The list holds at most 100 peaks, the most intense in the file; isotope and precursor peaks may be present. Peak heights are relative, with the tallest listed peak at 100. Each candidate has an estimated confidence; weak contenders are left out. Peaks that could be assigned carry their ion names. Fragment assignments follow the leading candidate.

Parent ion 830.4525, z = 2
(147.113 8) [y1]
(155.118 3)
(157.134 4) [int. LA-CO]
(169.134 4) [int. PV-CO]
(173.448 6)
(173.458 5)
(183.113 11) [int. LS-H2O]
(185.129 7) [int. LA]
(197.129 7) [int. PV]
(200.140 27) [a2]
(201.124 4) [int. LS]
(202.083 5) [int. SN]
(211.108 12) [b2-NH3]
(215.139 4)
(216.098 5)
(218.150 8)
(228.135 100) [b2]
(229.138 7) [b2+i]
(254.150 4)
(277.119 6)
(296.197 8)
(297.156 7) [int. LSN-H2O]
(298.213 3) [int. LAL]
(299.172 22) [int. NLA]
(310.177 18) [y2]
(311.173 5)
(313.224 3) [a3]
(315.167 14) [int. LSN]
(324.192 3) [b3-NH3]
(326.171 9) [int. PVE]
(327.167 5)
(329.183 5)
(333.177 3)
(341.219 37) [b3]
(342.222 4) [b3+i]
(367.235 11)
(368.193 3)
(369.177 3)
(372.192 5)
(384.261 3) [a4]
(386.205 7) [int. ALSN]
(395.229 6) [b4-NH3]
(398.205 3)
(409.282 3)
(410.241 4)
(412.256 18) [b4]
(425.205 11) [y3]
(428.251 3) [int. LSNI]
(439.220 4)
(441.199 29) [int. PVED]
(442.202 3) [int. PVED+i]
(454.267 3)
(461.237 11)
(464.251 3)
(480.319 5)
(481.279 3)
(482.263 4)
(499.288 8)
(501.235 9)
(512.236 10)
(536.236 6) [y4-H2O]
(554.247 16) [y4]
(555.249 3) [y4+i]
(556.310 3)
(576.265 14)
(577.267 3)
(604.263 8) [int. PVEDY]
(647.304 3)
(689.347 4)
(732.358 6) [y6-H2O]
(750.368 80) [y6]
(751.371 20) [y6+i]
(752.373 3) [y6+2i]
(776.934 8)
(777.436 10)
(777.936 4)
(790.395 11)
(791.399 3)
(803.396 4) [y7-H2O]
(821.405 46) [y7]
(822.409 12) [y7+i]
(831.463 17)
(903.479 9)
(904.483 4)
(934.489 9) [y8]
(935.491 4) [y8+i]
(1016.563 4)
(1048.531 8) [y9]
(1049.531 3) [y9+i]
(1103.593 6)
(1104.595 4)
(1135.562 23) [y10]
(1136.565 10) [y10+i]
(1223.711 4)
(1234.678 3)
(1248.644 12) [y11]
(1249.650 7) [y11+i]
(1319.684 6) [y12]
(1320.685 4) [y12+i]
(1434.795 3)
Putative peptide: LNLALSNIAPVEDYK (confidence 99%)
Modified residues: none
Monoisotopic mass: 1658.8879 Da
Precursor mass error: +1.5 ppm
Intensity explained: 71%
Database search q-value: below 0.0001
From protein: Putative TIGR01619 family protein (HMPREF0397_0138, D5RAA3)
Protein positions: 31-45
Measured neutral mass: 1658.890 Da
Probably mixed in: NLTNLSIITIDGADAK [z=2] - y2 at 218.15 | b3 at 329.18 | y3 at 333.18 | y5 at 461.24 | b5 at 556.31 | y6 at 576.27 | y7 at 689.35 | y8 at 790.40 | y9 at 903.48 | y10 at 1016.56 | y11 at 1103.59

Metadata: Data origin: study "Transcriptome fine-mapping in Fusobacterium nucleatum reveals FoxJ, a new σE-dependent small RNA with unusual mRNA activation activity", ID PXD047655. The sample was sourced from Fusobacterium nucleatum subsp. nucleatum ATCC 23726. Experimental condition: strain: ATCC 23726; material: cells; genome: NZ_CP028109.1. The proteins underwent trypsin digestion. The instrument in this experiment was Orbitrap Fusion; ions were fragmented by HCD.